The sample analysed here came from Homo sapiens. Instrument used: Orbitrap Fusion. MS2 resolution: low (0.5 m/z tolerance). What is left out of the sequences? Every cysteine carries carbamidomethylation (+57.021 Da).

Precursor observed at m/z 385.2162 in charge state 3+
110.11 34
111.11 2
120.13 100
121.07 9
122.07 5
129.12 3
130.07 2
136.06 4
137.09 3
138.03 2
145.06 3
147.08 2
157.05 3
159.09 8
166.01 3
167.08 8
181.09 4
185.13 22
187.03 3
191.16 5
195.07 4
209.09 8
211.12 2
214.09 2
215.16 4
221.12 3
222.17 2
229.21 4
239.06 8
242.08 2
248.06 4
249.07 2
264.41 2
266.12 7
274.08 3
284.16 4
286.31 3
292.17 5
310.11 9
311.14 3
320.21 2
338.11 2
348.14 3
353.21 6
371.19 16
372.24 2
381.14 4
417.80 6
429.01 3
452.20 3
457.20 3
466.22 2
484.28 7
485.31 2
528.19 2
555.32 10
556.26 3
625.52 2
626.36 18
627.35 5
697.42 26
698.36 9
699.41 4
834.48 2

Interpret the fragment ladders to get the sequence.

Precursor m/z 385.2162 at 3+ works out to 1152.627 Da neutral mass.

y series from the C-terminal end, starting value H2O + H+ (19.018):
y(n) 185.13: +166.11 = a gap, not read here
y(n) 284.16: +99.03 = V
y(n) 371.19: +87.03 = S
y(n) 484.28: +113.09 = L/I
y(n) 555.32: +71.04 = A
y(n) 626.36: +71.04 = A
y(n) 697.42: +71.06 = A
y(n) 834.48: +137.06 = H
Last y ion to whole peptide (MH+): 319.15 = a gap (could be R + Y, in either order)

b series read N-terminus first; origin at a proton (1.007):
b(n) 320.21: +319.20 = a gap (could be R + Y, in either order)
b(n) 457.20: +136.99 = H
b(n) 528.19: +70.99 = A

What the steps support is <319.20>HAAALSV<166.11>; they leave the rest open. Any L could be I.

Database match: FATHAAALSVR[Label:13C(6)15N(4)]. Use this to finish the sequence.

319.20 Da is FAT, whose residues add up to 319.153.
166.11 Da is R[Label:13C(6)15N(4)], whose residues add up to 166.109.
The peptide's calculated mass is 1152.628 Da.

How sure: 99%
Annotated peaks:
185.13: y1
284.16: y2
371.19: y3
484.28: y4
555.32: y5
626.36: y6
697.42: y7
834.48: y8
417.80: y8 2+
320.21: b3
457.20: b4
528.19: b5
167.08: y1-H2O
266.12: y2-H2O
353.21: y3-H2O
191.16: a2
292.17: a3
110.11: imm(H)
120.13: imm(F)
372.24: y3 iso1
556.26: y5 iso1
627.35: y6 iso1
698.36: y7 iso1